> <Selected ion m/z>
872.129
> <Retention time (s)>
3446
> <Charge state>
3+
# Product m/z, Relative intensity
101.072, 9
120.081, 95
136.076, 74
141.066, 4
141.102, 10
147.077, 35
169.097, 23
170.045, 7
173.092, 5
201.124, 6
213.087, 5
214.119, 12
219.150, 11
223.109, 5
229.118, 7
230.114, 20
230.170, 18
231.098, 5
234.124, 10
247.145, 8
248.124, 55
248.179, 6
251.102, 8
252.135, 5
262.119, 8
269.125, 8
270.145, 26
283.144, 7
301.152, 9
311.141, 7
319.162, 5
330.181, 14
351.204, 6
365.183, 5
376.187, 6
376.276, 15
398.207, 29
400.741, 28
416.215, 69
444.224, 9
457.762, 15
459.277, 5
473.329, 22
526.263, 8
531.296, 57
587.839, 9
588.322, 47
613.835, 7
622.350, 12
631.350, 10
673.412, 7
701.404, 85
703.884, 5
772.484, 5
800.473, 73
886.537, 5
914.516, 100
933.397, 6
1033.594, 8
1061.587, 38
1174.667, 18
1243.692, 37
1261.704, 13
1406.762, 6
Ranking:
#1 [TMT6plex]-AGTELVNFLSYFVELGTQPATQ	99%
Elemental formula: C117[13C]4H185N26[15N]O37
Intensity explained: 80%
Cleavages seen: 12 of 21
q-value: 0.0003
Protein's organism: Homo sapiens
Marked peaks:
- 101.072: imm. Q
- 120.081: imm. F
- 136.076: imm. Y
- 141.102: internal PA-CO
- 147.077: y1
- 169.097: internal PA
- 173.092: internal AT
- 201.124: internal LS
- 214.119: internal VN
- 219.150: internal FV-CO
- 223.109: internal SY-CO
- 229.118: internal VE
- 230.114: y2-H2O
- 230.170: whole tag
- 231.098: y2-NH3
- 234.124: internal NF-CO
- 247.145: internal FV
- 248.124: y2
- 251.102: internal SY
- 252.135: internal PAT-H2O
- 262.119: internal NF
- 270.145: internal PAT
- 283.144: internal YF-CO
- 301.152: y3-H2O
- 311.141: internal YF
- 319.162: y3
- 376.187: internal FVE
- 398.207: y4-H2O
- 416.215: y4
- 459.277: b3
- 526.263: y5-H2O
- 588.322: b4
- 673.412: a5
- 701.404: b5
- 800.473: b6
- 914.516: b7
- 1033.594: a8
- 1061.587: b8
- 1174.667: b9
- 1243.692: b10-H2O
- 1261.704: b10
- 1406.762: b11-H2O

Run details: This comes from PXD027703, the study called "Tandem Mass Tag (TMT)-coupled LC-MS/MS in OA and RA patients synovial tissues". Species: Homo sapiens. The sample: run type: fraction series; material: synovial tissue; mixed groups: rheumatoid arthritis pools and osteoarthritis pools; extract: high pH reversed-phase peptide fraction. Digestion of the proteins employed trypsin. Spectra were recorded on Q Exactive using HCD fragmentation.